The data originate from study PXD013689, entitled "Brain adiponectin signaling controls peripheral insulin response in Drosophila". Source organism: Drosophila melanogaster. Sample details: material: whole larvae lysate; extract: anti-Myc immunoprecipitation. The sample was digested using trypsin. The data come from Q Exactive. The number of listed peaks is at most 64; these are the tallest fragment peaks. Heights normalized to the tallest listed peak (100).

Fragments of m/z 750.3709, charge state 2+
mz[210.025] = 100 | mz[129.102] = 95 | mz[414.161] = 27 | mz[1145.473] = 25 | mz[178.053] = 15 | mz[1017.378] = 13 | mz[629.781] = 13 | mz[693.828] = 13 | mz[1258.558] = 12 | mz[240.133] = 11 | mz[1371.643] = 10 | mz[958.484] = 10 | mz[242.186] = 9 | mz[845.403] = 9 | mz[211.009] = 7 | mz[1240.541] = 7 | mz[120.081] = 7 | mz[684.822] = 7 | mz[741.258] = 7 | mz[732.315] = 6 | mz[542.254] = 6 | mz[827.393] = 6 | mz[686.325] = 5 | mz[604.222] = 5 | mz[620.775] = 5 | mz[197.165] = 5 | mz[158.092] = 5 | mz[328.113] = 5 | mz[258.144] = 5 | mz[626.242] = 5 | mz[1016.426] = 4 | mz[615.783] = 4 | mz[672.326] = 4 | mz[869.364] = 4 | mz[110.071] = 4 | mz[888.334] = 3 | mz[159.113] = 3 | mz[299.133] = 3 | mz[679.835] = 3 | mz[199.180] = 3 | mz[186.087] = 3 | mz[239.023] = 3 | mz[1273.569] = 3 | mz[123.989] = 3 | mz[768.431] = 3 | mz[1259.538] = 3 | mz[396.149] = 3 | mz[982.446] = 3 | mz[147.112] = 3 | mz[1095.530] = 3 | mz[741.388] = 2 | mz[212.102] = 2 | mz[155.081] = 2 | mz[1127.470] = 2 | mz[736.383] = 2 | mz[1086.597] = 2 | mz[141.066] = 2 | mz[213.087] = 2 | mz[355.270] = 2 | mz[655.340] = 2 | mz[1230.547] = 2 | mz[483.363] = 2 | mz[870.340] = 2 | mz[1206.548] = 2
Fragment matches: none made
ID: no confident match